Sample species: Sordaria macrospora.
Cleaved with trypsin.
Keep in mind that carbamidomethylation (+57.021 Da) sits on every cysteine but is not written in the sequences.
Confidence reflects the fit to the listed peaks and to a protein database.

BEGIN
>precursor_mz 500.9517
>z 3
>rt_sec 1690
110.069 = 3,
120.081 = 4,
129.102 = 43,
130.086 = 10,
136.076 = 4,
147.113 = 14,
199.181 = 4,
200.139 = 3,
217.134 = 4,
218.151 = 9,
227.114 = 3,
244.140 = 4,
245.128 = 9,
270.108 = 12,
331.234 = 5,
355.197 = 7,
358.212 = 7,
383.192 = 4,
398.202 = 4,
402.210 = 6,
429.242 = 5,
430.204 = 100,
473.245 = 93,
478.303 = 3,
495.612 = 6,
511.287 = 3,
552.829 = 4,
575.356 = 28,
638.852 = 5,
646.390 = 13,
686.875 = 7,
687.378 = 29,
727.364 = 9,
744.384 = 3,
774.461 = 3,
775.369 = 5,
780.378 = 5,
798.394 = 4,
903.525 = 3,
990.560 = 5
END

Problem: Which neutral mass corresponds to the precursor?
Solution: By the relation M = (m/z − 1.00728) × 3, M is 1499.833 Da.

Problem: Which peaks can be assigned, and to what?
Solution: y(1)+ 147.113 | y(2)+ 218.151 | y(3)+ 331.234 | y(4)+ 478.303 | y(5)+ 575.356 | y(6)+ 646.390 | y(8)+ 903.525 | y(9)+ 990.560 | y(13)++ 686.875 | b(4)+ 398.202 | b(5)+ 511.287 | b(7)+ 727.364 | y(1)-H2O+ 129.102 | y(1)-NH3+ 130.086 | y(2)-H2O+ 200.139 | int. PGD 270.108 | int. PFL 358.212 | int. PGDI 383.192 | F immonium 120.081

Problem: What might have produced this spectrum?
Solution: KPGDISEKAPFLAK
Assignment confidence: secure